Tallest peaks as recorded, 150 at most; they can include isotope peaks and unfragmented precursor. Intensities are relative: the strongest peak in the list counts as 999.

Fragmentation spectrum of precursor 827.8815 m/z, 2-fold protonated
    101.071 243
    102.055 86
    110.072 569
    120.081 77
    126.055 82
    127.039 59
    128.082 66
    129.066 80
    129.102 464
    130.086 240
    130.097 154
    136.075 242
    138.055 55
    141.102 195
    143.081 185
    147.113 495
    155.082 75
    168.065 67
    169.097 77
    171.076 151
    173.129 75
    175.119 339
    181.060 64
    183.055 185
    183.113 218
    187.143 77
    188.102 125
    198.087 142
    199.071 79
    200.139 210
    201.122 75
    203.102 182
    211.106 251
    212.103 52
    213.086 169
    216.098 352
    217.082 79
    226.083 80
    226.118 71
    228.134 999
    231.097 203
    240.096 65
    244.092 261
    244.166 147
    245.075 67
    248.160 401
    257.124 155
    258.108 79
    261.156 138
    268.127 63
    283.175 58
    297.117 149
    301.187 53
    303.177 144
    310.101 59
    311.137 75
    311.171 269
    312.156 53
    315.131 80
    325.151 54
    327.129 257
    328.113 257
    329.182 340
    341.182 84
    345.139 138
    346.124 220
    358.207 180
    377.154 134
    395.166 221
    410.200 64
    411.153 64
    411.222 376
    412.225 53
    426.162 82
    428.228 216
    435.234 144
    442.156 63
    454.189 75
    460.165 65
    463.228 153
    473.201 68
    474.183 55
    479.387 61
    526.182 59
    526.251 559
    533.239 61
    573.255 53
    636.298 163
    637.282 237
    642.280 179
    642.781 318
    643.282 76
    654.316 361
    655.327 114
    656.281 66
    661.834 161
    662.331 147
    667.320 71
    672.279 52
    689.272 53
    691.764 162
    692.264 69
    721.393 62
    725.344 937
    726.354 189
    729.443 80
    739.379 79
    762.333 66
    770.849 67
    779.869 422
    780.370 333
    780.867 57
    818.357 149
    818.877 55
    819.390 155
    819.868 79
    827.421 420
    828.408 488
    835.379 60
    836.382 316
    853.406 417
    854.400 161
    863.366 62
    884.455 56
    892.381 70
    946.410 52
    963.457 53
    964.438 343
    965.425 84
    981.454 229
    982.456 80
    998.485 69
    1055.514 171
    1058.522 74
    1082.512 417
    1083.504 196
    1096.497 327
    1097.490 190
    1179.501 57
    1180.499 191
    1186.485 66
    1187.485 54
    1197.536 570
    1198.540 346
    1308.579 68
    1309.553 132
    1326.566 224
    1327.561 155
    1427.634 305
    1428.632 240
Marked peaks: 147.11 y1 +K, 248.16 y2 +T, 411.22 y3 +Y, 526.25 y4 +D, 654.32 y5 +Q, 725.34 y6 +A, 853.41 y7 +Q, 981.45 y8 +Q, 1082.51 y9 +T, 1197.54 y10 +D, 1326.57 y11 +E, 1427.63 y12 +T, 228.13 b2 +IN, 329.18 b3 +T, 573.26 b5 +ED, 129.10 y1-H2O, 130.09 y1-NH3, 636.30 y5-H2O, 637.28 y5-NH3, 836.38 y7-NH3, 963.46 y8-H2O, 964.44 y8-NH3, 533.24 y9-NH3(2+), 1180.50 y10-NH3, 1308.58 y11-H2O, 1309.55 y11-NH3, 762.33 y13-H2O(2+), 211.11 b2-NH3, 311.17 b3-H2O, 312.16 b3-NH3, 656.28 b6-H2O, 200.14 a2, 301.19 a3, 818.88 precursor-H2O(2+), 188.10 int. NT-CO, 198.09 int. NT-H2O, 199.07 int. DT-H2O, 203.10 int. TE-CO, 213.09 int. TE-H2O, 216.10 int. NT, 217.08 int. DT, 231.10 int. TE, 244.09 int. QD, 245.08 int. ED, 257.12 int. QQ, 315.13 int. AQD, 327.13 int. NTE-H2O, 328.11 int. TED-H2O, 345.14 int. NTE, 346.12 int. TED, 460.17 int. NTED, 473.20 int. DTQQ, 474.18 int. EDTQ, 101.07 imm Q, 102.06 imm E, 136.08 imm Y, 412.23 y3+i, 982.46 y8+i, 1198.54 y10+i, 1327.56 y11+i, 1428.63 y12+i
Proposed sequence: INTEDTQQAQDYTK - secure, 99%
Formula: C68H107N19O29
Calculated mass: 1653.7482 Da
Intensity explained: 56%
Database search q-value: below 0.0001
Protein: LD43047p (Dmel\CG14712, Q9VGL0)
Protein positions: 212-225

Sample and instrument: The sample was prepared from Drosophila melanogaster. Digest: trypsin. Tandem mass spectra were obtained on Q Exactive by means of HCD fragmentation.